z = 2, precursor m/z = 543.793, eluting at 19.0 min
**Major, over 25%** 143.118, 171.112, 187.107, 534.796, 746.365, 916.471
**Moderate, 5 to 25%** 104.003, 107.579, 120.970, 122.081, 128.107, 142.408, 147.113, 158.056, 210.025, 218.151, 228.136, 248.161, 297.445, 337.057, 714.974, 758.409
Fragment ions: 147.113 [y1 +K] | 218.151 [y2 +A] | 746.365 [y7] | 916.471 [y9 +GL] | 171.112 [b2 +GL] | 228.136 [b3 +G] | 143.118 [a2]
Proposed peptide: GLGLDENGIAK
Reliability: very strong, 99%
Molecular formula: C46H79N13O17
Theoretical neutral mass: 1085.5717 Da
Backbone bonds with an ion: 5 of 10
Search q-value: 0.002
Measured neutral mass: 1085.571 Da
Stretches of unproven order: G1-L2, D5-I9

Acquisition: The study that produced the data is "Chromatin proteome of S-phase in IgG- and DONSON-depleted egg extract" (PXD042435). Organism: Xenopus laevis. The sample: material: egg extract replicating chromatin; fraction: band 08. The protein sample was treated with trypsin for digestion. The instrument used was Orbitrap Fusion Lumos.